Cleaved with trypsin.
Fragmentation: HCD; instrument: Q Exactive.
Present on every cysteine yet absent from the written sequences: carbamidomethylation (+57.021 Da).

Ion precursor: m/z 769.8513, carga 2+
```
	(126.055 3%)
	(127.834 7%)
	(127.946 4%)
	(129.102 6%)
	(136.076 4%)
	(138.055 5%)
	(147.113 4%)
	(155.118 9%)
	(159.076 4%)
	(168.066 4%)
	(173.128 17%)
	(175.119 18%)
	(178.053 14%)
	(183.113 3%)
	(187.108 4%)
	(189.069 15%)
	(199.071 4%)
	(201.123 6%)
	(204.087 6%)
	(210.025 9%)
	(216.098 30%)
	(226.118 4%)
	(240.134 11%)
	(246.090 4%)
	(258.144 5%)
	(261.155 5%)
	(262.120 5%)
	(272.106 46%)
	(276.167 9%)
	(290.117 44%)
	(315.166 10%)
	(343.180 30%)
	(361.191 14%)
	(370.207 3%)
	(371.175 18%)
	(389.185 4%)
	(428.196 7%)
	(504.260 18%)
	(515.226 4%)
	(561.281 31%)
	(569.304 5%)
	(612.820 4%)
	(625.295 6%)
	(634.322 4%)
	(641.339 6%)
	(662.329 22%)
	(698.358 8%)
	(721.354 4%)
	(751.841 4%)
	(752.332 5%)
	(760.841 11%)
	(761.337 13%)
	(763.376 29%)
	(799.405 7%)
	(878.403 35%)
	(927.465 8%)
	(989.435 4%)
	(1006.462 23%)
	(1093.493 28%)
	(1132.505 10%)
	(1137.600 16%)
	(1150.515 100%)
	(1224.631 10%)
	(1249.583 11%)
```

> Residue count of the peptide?
Residues: 15.

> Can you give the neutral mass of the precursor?
With 1.00728 as the proton mass, (m/z − 1.00728) × 2 = 1537.688 Da.

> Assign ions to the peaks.
175.119,y1
276.167,y2
504.260,y4
561.281,y5
662.329,y6
763.376,y7
878.403,y8
1006.462,y9
1093.493,y10
1150.515,y11
1249.583,y12
625.295,y12++
189.069,b2
290.117,b3
389.185,b4
989.435,y9-NH3
272.106,b3-H2O
371.175,b4-H2O
428.196,b5-H2O
515.226,b6-H2O
262.120,a3
361.191,a4
760.841,parent-H2O++
761.337,parent-NH3++
159.076,int GT
173.128,int TV-CO
183.113,int TV-H2O
201.123,int TV
240.134,int GTV-H2O
258.144,int GTV

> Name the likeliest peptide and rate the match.
1) MGTVGSQDTTGPMTR - 0.99
Probable co-eluting peptide: SQVSPIQTGPGPAGSR (2+), giving b2 216.098, b3 315.166, y7 641.339, y8 698.358, y9 799.405, y10 927.465, y12 1137.600, y13 1224.631